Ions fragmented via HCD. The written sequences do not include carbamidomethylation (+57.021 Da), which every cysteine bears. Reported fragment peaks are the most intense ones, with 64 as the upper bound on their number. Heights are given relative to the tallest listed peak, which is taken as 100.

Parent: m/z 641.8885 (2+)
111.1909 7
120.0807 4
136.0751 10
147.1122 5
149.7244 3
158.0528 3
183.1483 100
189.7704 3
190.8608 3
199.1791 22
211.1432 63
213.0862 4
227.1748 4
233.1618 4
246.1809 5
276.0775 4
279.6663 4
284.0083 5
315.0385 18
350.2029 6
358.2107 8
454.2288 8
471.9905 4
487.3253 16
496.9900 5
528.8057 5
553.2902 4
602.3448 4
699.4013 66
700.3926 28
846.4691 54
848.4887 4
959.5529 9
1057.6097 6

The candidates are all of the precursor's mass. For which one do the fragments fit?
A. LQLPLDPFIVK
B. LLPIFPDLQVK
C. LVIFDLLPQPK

B, namely LLPIFPDLQVK.

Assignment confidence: almost certain, 99%
Explained peaks: 120.0807 -> Imm-F; 147.1122 -> y1+; 183.1483 -> LP-CO internal; 199.1791 -> a2+; 211.1432 -> LP internal; 213.0862 -> PD internal; 227.1748 -> b2+; 246.1809 -> y2+; 350.2029 -> y6++; 358.2107 -> PIF internal; 454.2288 -> PDLQ internal; 487.3253 -> y4+; 528.8057 -> y9++; 602.3448 -> y5+; 699.4013 -> y6+; 846.4691 -> y7+; 959.5529 -> y8+